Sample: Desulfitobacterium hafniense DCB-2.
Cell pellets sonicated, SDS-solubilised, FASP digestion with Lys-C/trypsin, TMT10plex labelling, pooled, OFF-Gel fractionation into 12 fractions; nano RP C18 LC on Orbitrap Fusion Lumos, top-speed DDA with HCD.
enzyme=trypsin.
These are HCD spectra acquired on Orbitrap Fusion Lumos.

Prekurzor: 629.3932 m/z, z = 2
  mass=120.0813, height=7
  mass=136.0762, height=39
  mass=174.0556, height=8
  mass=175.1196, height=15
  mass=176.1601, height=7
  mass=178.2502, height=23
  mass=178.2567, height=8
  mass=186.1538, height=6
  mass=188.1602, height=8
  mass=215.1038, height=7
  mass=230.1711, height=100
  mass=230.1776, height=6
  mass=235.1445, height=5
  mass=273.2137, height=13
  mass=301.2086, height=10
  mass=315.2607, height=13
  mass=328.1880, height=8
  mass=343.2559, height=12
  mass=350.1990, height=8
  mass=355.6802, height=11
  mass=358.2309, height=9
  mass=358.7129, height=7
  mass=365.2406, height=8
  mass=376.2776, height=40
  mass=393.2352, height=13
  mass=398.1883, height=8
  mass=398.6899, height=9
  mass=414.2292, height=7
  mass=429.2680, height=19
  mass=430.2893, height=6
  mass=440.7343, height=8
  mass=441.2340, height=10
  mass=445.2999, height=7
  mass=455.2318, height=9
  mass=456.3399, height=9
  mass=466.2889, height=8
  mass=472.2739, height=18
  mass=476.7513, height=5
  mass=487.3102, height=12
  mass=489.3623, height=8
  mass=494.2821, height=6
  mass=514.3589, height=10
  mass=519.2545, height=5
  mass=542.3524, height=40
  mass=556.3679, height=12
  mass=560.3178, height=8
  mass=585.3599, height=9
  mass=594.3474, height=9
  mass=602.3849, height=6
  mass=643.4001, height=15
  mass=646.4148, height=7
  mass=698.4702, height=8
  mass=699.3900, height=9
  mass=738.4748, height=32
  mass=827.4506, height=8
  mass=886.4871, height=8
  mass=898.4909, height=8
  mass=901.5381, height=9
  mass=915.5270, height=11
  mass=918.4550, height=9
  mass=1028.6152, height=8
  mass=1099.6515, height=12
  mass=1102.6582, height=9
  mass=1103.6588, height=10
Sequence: (tmt)-LLLENTGLR (prob. 0.90)
PTMs: a TMT 6/10/11-plex tag on the N-terminus
Molecular formula: C53[13C]4H101N14[15N]O16
Calculated monoisotopic mass: 1256.7655 Da
Mass error: +5.0 ppm
Matched intensity: 22%
Cleavages seen: 4 of 8
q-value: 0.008
Taxon: Desulfitobacterium hafniense
Neutral mass: 1256.772 Da
Annotation: 175.1196 is y1 | 230.1711 is cleaved tag | 315.2607 is a1 | 343.2559 is b1 | 456.3399 is b2 | 560.3178 is y5 | 698.4702 is b4 | 915.5270 is y8